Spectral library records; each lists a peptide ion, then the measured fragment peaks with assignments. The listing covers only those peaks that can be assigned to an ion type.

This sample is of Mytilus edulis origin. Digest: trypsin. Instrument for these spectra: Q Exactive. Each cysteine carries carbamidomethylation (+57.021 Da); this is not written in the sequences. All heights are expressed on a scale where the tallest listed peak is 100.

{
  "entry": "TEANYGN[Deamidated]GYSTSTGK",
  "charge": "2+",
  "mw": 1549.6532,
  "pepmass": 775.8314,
  "msms": [[972.426,100,"y_10"],[231.097,58,"b_2"],[203.102,45,"a_2"],[800.372,41,"y_8"],[915.401,27,"y_9"],[580.292,26,"y_6"],[136.075,26,"imm Y"],[1135.487,26,"y_11"],[129.102,25,"y_1-H2O"],[392.211,23,"y_4"],[302.133,22,"b_3"],[1249.529,21,"y_12"],[416.176,19,"b_4"],[579.241,11,"b_5"],[493.257,10,"y_5"],[305.181,10,"y_3"],[186.087,9,"internal AN"],[204.132,7,"y_2"],[374.196,5,"y_4-H2O"]]
}
Match confidence: firm